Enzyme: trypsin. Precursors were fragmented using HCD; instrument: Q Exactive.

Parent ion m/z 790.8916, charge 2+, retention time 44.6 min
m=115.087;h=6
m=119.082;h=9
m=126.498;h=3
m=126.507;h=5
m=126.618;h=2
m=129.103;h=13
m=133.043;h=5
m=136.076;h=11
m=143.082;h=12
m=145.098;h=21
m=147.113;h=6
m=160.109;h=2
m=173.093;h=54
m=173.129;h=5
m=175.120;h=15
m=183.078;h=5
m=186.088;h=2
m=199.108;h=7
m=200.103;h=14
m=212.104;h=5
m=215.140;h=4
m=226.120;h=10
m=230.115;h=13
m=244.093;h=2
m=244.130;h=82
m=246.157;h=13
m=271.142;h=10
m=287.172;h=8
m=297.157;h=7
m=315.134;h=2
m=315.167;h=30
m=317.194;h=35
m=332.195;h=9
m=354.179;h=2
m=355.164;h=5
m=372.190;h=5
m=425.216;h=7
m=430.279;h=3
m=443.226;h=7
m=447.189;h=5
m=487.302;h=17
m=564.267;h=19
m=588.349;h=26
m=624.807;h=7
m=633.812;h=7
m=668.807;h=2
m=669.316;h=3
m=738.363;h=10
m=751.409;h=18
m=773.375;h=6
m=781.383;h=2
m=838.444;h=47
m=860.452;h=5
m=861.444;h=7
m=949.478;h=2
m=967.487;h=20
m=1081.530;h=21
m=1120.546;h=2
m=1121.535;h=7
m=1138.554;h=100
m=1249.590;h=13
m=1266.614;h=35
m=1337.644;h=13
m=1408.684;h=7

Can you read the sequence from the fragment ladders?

Precursor: m/z 790.8916; charge: 2+; neutral mass: 1579.769 Da.

Beginning at water plus a proton (19.018), read the y ions from the C-terminus:
y1 175.120: +156.102 = R
y2 246.157: +71.037 = A
y3 317.194: +71.037 = A
y4 430.279: +113.085 = L/I
y5 487.302: +57.023 = G
y6 588.349: +101.047 = T
y7 751.409: +163.060 = Y
y8 838.444: +87.035 = S
y9 967.487: +129.043 = E
y10 1081.530: +114.043 = N
y11 1138.554: +57.024 = G
y12 1266.614: +128.060 = Q
y13 1337.644: +71.030 = A
y14 1408.684: +71.040 = A
From the final y ion to the whole peptide (MH+): 172.09 = a gap that could be A + T

From the N-terminus, the b series, with one proton (1.007) as its origin:
b2 173.093: +172.086 = a gap that could be A + T
b3 244.130: +71.037 = A
b4 315.167: +71.037 = A
b5 443.226: +128.059 = Q

So far the sequence reads <172.086>AAQGNESYTGLAAR, with masses in place of the unread parts. L stands for leucine or isoleucine, which have the same mass.

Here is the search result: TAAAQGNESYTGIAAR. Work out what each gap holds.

172.086: TA, 172.085 by calculation
Its calculated mass is 1579.759 Da, and the precursor gives 1579.769.

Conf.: very high, 99%
Fragment assignments: 115.087 is internal AA-CO | 136.076 is imm. Y | 143.082 is internal AA | 145.098 is a2 | 173.093 is b2 | 175.120 is y1 | 186.088 is internal QG | 200.103 is internal AQ | 226.120 is b3-H2O | 244.093 is internal NE | 244.130 is b3 | 246.157 is y2 | 271.142 is internal AAQ | 287.172 is a4 | 297.157 is b4-H2O | 315.167 is b4 | 317.194 is y3 | 425.216 is b5-H2O | 430.279 is y4 | 443.226 is b5 | 487.302 is y5 | 588.349 is y6 | 624.807 is y12-H2O^2 | 633.812 is y12^2 | 751.409 is y7 | 838.444 is y8 | 949.478 is y9-H2O | 967.487 is y9 | 1081.530 is y10 | 1120.546 is y11-H2O | 1121.535 is y11-NH3 | 1138.554 is y11 | 1249.590 is y12-NH3 | 1266.614 is y12 | 1337.644 is y13 | 1408.684 is y14